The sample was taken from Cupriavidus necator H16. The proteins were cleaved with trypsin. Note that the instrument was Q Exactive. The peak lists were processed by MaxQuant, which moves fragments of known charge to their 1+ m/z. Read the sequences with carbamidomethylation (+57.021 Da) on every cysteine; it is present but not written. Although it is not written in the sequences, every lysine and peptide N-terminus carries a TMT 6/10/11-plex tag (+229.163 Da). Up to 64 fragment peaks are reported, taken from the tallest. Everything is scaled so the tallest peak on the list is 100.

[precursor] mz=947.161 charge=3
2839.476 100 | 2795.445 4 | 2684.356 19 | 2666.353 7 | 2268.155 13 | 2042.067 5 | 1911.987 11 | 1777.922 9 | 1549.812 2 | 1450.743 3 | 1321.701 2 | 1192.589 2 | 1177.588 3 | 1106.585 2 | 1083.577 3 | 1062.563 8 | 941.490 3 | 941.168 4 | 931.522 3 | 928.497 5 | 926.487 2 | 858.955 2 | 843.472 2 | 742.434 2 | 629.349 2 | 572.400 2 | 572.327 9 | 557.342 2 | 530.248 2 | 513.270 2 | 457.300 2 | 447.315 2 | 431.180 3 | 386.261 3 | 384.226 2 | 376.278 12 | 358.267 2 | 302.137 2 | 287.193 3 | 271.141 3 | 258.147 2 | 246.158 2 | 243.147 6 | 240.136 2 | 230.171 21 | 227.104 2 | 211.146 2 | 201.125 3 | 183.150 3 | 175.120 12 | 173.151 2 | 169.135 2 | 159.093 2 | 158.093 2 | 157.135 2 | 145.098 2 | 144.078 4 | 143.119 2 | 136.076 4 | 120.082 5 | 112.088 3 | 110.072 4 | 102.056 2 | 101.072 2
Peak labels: none made
Shortlist: none found
Measured neutral mass: 2838.461 Da